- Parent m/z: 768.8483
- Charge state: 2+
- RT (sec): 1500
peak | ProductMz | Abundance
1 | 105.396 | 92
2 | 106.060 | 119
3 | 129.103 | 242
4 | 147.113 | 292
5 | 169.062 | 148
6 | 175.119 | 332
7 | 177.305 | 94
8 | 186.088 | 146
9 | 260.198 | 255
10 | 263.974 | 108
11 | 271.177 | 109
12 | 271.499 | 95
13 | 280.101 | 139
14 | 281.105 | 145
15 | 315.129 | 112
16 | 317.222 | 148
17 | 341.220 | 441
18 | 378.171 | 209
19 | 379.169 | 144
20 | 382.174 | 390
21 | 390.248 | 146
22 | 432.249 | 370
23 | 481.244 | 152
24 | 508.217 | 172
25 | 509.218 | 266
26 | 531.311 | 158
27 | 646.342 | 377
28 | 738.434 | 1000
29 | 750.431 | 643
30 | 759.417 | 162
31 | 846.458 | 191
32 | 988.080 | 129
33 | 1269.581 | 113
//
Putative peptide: ANENDM[Oxidation]SIDVN[Deamidated]GIK, probability 99%
PTMs: oxidation on M6 and deamidation on N11 | Precursor mass error: +3.1 ppm | Backbone bonds with an ion: 10 of 13 | Organism: Saccharomyces cerevisiae
Identified fragments:
  129.103 y(1)-H2O
  147.113 y(1)
  169.062 b(2)-NH3
  186.088 b(2)
  260.198 y(2)
  315.129 b(3)
  317.222 y(3)
  432.249 y(4)
  531.311 y(5)
  646.342 y(6)
  759.417 y(7)
  846.458 y(8)

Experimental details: The sample was sourced from Saccharomyces cerevisiae. Sample details: material: mitochondria; genotype: fmp40 deletion; method: Orbitrap Exploris 480, DDA positive mode. The sample was digested using trypsin. Note that fragmentation was by HCD.